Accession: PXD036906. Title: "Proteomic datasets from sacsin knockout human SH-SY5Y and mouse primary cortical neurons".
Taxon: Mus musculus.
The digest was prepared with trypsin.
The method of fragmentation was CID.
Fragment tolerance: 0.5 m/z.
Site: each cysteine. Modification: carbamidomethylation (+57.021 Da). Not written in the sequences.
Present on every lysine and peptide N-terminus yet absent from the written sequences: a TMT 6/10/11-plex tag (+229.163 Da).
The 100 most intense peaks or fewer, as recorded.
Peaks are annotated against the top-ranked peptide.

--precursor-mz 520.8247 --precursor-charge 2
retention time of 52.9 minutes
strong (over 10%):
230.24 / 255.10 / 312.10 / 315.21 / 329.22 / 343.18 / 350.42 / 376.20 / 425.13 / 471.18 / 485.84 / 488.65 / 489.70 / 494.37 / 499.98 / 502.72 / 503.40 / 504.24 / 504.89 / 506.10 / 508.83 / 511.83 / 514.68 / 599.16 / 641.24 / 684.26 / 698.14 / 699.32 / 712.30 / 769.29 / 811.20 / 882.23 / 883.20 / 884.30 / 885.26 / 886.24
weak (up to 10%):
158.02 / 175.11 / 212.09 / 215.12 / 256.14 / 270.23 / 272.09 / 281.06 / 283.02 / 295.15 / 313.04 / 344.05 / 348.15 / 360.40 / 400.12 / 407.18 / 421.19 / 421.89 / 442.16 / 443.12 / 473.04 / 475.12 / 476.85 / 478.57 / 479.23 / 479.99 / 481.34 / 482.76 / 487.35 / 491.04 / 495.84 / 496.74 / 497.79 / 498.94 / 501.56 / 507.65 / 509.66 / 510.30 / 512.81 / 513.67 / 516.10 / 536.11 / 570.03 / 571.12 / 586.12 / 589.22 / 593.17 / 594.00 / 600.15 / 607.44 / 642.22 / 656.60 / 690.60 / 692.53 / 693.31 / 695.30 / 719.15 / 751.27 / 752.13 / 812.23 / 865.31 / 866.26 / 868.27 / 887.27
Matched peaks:
769.29  b6
698.14  y7
712.30  b5
511.83  prec-H2O^2+
599.16  b4
343.18  b1
255.10  y2-NH3
315.21  a1
471.18  b3
641.24  y6
699.32  y7 13C
425.13  y4-NH3
684.26  a5
329.22  y3
400.12  b2
866.26  b7
751.27  b6-H2O
442.16  y4
600.15  b4 13C
272.09  y2
642.22  y6 13C
752.13  b6-H2O 13C
695.30  b5-NH3
Proposed peptides:
1) LGAQLGPR: 99%
Modifications: only the fixed ones; Monoisotopic mass: 1039.6341 Da; Precursor mass error: +0.7 ppm; Intensity explained: 35%; Bond coverage: 7 of 7; Taxon: Mus musculus; Measured neutral mass: 1039.635 Da